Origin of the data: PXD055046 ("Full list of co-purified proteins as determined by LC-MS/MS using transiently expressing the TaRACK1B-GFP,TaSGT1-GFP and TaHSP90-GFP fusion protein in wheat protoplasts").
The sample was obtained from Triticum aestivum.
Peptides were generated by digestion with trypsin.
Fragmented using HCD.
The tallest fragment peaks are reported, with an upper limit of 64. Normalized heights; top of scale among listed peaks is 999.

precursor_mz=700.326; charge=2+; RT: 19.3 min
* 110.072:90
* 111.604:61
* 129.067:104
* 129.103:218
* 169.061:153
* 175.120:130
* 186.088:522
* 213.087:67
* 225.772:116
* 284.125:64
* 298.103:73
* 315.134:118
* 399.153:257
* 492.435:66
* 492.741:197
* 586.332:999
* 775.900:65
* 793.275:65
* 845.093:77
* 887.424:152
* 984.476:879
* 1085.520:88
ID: GQETPGEDPAVSGR
Reliability: 0.90
Runners-up: nothing close
Modifications: none
Chemical formula: C56H90N18O24
Theoretical neutral mass: 1398.6375 Da
Share of listed intensity explained: 81%
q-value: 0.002
Precursor neutral mass: 1398.637 Da
Order not shown by the fragments: G1-Q2, G6-D8, P9-G13
Marked peaks:
y(1)+: 175.12
y(6)+: 586.33
y(9)+: 887.42
y(10)+: 984.48
y(10)++: 492.74
y(11)+: 1085.52
b(2)+: 186.09
b(3)+: 315.13
b(2)-NH3+: 169.06
b(3)-NH3+: 298.10
b(4)-NH3+: 399.15
internal-DP: 213.09
internal-PGE: 284.13